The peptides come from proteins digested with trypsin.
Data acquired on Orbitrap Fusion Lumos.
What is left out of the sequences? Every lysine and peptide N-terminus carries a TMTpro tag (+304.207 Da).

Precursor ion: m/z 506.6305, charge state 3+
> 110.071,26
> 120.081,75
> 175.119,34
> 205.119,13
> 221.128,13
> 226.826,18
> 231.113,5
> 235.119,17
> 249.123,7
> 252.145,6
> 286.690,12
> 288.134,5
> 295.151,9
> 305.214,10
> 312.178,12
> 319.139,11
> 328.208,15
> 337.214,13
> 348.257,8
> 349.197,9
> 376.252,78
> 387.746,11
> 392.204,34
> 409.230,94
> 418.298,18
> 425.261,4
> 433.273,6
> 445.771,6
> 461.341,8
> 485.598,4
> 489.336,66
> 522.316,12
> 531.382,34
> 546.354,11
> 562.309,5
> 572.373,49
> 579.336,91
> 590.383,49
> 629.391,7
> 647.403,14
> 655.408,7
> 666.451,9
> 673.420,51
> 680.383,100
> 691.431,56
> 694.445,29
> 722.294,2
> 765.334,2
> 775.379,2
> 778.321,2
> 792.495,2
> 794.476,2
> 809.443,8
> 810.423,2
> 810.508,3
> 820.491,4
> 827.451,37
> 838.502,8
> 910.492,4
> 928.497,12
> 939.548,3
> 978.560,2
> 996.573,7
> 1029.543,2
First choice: ALTTFTGLPHR (firm)
Molecular formula: C63[13C]7H113N17[15N]2O18 | Theoretical neutral mass: 1516.8687 Da | Error: +0.7 ppm | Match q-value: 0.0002 | Stretches of unproven order: none
Fragment annotation:
ion	m/z
y6	680.383
y3	409.230
y5	579.336
b1	376.252
immonium F	120.081
b2	489.336
b4	691.431
b4-H2O	673.420
b3	590.383
b3-H2O	572.373
y7	827.451
y1	175.119
y3-NH3	392.204
immonium H	110.071
PH internal	235.119
y3 2+	205.119
TF-CO internal	221.128
y8	928.497
y4	522.316
y2	312.178
tag ion	305.214
y2-NH3	295.151
b5	838.502
a1	348.257
a2	461.341
y7-H2O	809.443
b7	996.573
TF internal	249.123
TF-H2O internal	231.113
y5-NH3	562.309
y8-H2O	910.492
b5-H2O	820.491
a5	810.508
b6	939.548
b7-H2O	978.560
y7-NH3	810.423
y9	1029.543